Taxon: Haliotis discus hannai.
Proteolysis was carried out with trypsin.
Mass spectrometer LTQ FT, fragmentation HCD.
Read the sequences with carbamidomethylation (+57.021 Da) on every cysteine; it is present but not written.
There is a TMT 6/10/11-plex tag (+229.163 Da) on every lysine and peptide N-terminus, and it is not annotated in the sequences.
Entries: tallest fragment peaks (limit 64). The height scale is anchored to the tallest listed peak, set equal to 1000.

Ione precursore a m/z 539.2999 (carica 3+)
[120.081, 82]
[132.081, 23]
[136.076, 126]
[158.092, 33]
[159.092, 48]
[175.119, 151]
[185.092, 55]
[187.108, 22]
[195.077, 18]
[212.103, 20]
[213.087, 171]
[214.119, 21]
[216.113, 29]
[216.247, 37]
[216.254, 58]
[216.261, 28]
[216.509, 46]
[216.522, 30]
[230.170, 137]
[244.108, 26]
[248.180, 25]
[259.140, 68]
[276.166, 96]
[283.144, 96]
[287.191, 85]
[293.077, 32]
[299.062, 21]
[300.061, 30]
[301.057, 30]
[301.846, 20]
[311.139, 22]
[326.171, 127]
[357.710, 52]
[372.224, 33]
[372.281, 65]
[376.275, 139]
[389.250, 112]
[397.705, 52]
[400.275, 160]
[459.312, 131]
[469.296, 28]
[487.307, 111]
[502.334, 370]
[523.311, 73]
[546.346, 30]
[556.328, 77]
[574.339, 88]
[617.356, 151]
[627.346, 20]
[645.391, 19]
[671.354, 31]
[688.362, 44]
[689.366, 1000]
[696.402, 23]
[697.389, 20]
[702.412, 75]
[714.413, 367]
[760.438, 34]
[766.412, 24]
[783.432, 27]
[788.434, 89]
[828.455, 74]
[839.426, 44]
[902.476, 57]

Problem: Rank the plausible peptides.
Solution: GLSSDVNPDIITR
Certainty: 0.99

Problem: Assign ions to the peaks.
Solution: y1-NH3 158.092, y1 175.119, PD-CO internal 185.092, NP internal 212.103, PD internal 213.087, VN internal 214.119, tag ion 230.170, y2-NH3 259.140, y2 276.166, b1 287.191, PDI internal 326.171, y6^2+ 357.710, y3-NH3 372.224, a2 372.281, y3 389.250, b2 400.275, a3 459.312, b3-H2O 469.296, b3 487.307, y4 502.334, a4 546.346, b4-H2O 556.328, b4 574.339, y5 617.356, b5-H2O 671.354, b5 689.366, y6-H2O 696.402, y6-NH3 697.389, y6 714.413, a6 760.438, b6 788.434, y7 828.455, b7 902.476

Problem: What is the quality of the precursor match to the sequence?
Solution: We calculate m/z 539.2999, so the error is -0.1 ppm.